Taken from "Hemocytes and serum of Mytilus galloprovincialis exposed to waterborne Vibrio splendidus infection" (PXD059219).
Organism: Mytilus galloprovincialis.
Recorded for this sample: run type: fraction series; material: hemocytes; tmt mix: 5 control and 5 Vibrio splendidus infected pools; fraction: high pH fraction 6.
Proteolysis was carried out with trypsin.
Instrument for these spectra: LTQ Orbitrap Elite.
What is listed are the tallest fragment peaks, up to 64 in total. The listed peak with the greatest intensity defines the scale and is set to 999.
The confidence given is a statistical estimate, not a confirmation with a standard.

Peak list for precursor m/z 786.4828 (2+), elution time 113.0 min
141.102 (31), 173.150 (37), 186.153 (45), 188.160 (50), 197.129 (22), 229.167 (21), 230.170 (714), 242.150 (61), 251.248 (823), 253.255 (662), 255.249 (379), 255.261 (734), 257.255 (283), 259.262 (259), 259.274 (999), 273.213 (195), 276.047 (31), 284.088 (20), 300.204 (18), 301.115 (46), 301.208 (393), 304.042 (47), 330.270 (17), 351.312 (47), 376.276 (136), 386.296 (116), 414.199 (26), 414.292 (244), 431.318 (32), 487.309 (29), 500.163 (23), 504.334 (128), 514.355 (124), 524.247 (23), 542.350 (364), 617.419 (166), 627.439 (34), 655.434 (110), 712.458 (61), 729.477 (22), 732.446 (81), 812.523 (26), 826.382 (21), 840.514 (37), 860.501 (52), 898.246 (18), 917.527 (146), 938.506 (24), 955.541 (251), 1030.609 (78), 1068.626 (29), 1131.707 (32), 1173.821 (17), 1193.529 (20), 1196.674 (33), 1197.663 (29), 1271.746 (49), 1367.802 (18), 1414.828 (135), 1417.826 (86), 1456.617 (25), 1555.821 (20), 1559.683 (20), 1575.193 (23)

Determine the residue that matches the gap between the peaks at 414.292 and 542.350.
Peak-to-peak difference 128.058; matches glutamine (Q), residue mass 128.059.

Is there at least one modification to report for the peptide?
Yes. Reportable: a TMT 6/10/11-plex tag on the N-terminus and a TMT 6/10/11-plex tag on K10.

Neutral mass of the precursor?
By the relation M = (m/z − 1.00728) × 2, M is 1570.951 Da.

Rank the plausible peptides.
#1 [+229.1629]-ALQLGQDLQK[+229.1629]: very high, 99%

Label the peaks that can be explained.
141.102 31 unassigned
173.150 37 unassigned
186.153 45 unassigned
188.160 50 unassigned
197.129 22 unassigned
229.167 21 unassigned
230.170 714 whole tag
242.150 61 unassigned
251.248 823 unassigned
253.255 662 unassigned
255.249 379 unassigned
255.261 734 unassigned
257.255 283 unassigned
259.262 259 unassigned
259.274 999 unassigned
273.213 195 a1
276.047 31 unassigned
284.088 20 unassigned
300.204 18 unassigned
301.115 46 GQD internal
301.208 393 b1
304.042 47 unassigned
330.270 17 unassigned
351.312 47 unassigned
376.276 136 y1
386.296 116 a2
414.199 26 LGQD internal
414.292 244 b2
431.318 32 unassigned
487.309 29 y2-17
500.163 23 unassigned
504.334 128 y2
514.355 124 a3
524.247 23 unassigned
542.350 364 b3
617.419 166 y3
627.439 34 a4
655.434 110 b4
712.458 61 b5
729.477 22 unassigned
732.446 81 y4
812.523 26 a6
826.382 21 unassigned
840.514 37 b6
860.501 52 y5
898.246 18 unassigned
917.527 146 y6
938.506 24 b7-17
955.541 251 b7
1030.609 78 y7
1068.626 29 b8
1131.707 32 unassigned
1173.821 17 unassigned
1193.529 20 unassigned
1196.674 33 b9
1197.663 29 unassigned
1271.746 49 y9
1367.802 18 unassigned
1414.828 135 unassigned
1417.826 86 unassigned
1456.617 25 unassigned
1555.821 20 unassigned
1559.683 20 unassigned
1575.193 23 unassigned

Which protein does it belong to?
Integrin-linked kinase (MGAL_10B056091, A0A8B6DHU9), residues 12 to 21.

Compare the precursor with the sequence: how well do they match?
The expected m/z is 786.4797, making the error +3.9 ppm.

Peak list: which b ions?
b1, b2, b3, b4, b5, b6, b7, b8 and b9.

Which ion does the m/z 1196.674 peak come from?
m/z 1196.674 is assigned as b9, that is, the first 9 residues (ALQLGQDLQ), charge 1+.